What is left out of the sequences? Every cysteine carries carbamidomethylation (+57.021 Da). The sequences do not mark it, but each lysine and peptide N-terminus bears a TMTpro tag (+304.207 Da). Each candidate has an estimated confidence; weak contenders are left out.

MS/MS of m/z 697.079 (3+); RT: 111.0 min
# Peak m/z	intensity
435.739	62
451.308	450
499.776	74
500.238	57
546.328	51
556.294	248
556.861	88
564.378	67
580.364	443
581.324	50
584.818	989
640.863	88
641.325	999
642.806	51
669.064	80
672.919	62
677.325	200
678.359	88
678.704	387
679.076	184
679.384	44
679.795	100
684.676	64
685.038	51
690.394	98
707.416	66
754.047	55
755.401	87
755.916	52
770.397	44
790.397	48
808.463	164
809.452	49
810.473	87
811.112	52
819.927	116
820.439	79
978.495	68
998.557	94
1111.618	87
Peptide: AAFLYQIGLLDEK (secure, 99%)
Calculated mass: 2088.2116 Da | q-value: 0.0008 | Observed mass: 2088.215 Da | Cleavage: one end was not made by the enzyme | Order taken from the database: A1-L4, Y5-Q6, G8-L9, L10-D11
Fragment ions: 451.308: y1; 546.328: y7^2+; 580.364: y2; 678.359: y3-NH3; 707.416: b4; 808.463: y4; 998.557: b6; 1111.618: b7

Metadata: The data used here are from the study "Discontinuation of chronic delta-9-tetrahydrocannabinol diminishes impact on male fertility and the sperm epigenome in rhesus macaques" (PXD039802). Taxonomy: Macaca mulatta. Experimental condition: run type: fraction series; material: seminal fluid; mixed conditions: pre-THC, moderate THC, heavy THC and post-discontinuation samples plus pooled reference. The proteins underwent trypsin digestion. MS/MS acquired on Orbitrap Fusion.